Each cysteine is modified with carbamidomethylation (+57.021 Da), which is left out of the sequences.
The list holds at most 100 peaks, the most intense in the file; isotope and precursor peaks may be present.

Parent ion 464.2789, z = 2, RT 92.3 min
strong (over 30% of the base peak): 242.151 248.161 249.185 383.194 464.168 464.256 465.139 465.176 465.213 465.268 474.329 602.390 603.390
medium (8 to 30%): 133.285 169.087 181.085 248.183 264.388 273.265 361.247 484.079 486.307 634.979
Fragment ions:
248.161,y_2
361.247,y_3
474.329,y_4
602.390,y_6
383.194,b_4
242.151,internal IGA
603.390,y_6 iso1
Peptide call: (pyro)-QTIGALLTK [confident]
Calculated monoisotopic mass: 926.5437 Da

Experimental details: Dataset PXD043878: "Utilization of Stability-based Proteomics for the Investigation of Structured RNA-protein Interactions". Sample: Homo sapiens. Sample details: strain: LNCaP; material: nuclear lysate. Proteins were cut into peptides with trypsin. The peptide ions were fragmented by HCD; the mass spectrometer was Orbitrap Exploris 480.